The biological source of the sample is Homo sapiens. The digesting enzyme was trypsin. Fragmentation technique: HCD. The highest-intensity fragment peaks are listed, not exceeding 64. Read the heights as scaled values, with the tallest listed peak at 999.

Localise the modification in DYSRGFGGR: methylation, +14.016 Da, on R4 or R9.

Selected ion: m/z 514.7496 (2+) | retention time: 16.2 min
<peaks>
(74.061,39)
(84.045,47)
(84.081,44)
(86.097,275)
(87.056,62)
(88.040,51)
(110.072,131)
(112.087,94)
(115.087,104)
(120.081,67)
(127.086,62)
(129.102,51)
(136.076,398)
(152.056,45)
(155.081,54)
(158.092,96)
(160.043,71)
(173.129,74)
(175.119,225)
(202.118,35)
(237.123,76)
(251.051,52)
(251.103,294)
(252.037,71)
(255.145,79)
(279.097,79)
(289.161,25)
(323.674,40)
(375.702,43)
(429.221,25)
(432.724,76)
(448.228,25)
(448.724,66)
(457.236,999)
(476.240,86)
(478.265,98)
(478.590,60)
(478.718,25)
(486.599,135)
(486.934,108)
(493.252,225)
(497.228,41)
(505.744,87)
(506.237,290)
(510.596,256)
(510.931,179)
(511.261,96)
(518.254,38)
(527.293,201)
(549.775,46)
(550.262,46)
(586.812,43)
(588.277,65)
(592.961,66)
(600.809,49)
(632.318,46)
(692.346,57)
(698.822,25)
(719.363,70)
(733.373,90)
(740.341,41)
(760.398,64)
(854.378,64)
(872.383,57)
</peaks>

The modified site is R4, giving DYSR[Methyl]GFGGR. The assignment to R4 agrees with y1+ at 175.119, y5+ at 493.252 and b8+ at 854.378, while the assignment to R9 does not.

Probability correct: 95%
What each peak is: y8++ at 457.236 | imm Y at 136.076 | a2+ at 251.103 | precursor-NH3++ at 506.237 | y1+ at 175.119 | y5+ at 493.252 | y1-NH3+ at 158.092 | imm R-NH3 at 112.087 | y7-NH3+ at 733.373 | precursor-H2O++ at 505.744 | b2+ at 279.097 | imm F at 120.081 | y8-NH3++ at 448.724 | b8+ at 854.378 | a1+ at 88.040 | y7++ at 375.702 | b6+ at 740.341 | y6-NH3++ at 323.674 | y3+ at 289.161 | y8-H2O++ at 448.228